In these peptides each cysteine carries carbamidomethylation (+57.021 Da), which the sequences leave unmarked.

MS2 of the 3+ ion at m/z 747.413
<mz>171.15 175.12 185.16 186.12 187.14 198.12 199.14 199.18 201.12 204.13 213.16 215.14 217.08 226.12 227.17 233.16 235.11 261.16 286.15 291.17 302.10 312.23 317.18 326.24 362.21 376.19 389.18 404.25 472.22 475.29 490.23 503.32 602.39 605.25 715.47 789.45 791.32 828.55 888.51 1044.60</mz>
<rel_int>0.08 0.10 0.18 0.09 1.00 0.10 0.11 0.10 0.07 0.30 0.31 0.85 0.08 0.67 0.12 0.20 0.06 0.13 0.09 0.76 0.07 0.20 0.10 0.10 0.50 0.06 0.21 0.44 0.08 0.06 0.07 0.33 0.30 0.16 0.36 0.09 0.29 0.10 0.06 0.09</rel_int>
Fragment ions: y2 = 204.13; y3 = 291.17; y4 = 404.25; y5 = 503.32; y6 = 602.39; y7 = 715.47; y8 = 828.55; b2 = 215.14; b3 = 362.21; b4 = 475.29; y2-H2O = 186.12; a2 = 187.14; internal VV-CO = 171.15; internal LV-CO = 185.16; internal PQ-CO = 198.12; internal VV = 199.14; internal IL-CO = 199.18; internal LS = 201.12; internal LV = 213.16; internal TD = 217.08; internal PQ = 226.12; internal IL = 227.17; internal LF-CO = 233.16; internal LF = 261.16; internal DAD = 302.10; internal LVV = 312.23; internal ILV = 326.24; internal DFI = 376.19; internal PQY = 389.18; internal PQYT = 490.23; internal PQYTD = 605.25
Candidate sequences:
* TLFLPQYTDADFILVVLSGK - tentative
* TIFLPQYTDADFILVVLSGK - tentative

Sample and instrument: Enzymatic digestion was performed using trypsin. Fragmentation: HCD.